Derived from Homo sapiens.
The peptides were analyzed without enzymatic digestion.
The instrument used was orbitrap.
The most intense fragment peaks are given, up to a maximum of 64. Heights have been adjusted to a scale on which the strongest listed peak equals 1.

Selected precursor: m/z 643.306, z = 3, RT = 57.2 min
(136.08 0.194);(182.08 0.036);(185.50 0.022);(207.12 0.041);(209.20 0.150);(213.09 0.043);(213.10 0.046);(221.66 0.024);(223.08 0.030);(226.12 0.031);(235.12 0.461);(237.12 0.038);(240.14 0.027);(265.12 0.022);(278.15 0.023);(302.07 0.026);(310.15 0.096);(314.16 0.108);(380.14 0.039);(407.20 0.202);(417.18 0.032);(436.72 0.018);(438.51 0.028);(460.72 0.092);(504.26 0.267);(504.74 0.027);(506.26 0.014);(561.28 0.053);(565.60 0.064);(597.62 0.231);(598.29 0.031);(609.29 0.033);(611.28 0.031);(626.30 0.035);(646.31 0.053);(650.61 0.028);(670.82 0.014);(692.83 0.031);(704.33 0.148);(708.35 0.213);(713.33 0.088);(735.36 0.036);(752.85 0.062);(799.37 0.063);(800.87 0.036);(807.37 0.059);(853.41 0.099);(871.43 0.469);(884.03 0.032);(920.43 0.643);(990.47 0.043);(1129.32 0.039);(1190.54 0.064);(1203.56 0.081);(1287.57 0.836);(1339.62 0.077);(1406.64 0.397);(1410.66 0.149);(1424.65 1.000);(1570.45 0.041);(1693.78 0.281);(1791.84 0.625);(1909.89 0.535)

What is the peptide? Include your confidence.
  HPPWAGPQHPDFGPPPHG (prob. 99%)

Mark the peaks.
213.10 is y2, 310.15 is y3, 407.20 is y4, 504.26 is y5, 561.28 is y6, 708.35 is y7, 920.43 is y9, 460.72 is y9^2, 1339.62 is y13, 1410.66 is y14, 1693.78 is y16, 597.62 is y17^3, 235.12 is b2, 646.31 is b6, 871.43 is b8, 504.74 is b9^2, 1424.65 is b13, 314.16 is b3-H2O, 853.41 is b8-H2O, 990.47 is b9-H2O, 1406.64 is b13-H2O, 752.85 is b14-NH3^2, 207.12 is a2, 213.09 is internal PD, 226.12 is internal PQ, 417.18 is internal PDFG, 611.28 is internal PDFGPP